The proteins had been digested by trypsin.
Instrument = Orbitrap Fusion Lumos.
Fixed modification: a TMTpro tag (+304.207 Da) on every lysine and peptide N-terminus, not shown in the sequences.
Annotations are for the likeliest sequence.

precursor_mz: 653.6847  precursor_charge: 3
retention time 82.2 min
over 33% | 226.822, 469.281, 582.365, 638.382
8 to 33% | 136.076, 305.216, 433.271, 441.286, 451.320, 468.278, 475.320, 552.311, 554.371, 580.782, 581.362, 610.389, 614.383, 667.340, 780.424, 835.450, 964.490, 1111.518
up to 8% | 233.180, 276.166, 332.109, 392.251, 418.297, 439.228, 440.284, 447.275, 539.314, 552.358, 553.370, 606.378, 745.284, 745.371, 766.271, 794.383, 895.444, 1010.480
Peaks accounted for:
* 136.076 = imm(Y)
* 276.166 = y2
* 305.216 = intact tag
* 332.109 = internal TDD
* 418.297 = b1
* 439.228 = y3
* 475.320 = b2
* 552.311 = y4
* 610.389 = a3
* 638.382 = b3
* 667.340 = y5
* 780.424 = y6
* 895.444 = y7
* 1010.480 = y8
* 1111.518 = y9
Ranked matches:
#1 LGYPITDDLDIYTR - 99%
Theoretical neutral mass: 1958.0321 Da; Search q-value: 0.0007; Observed mass: 1958.032 Da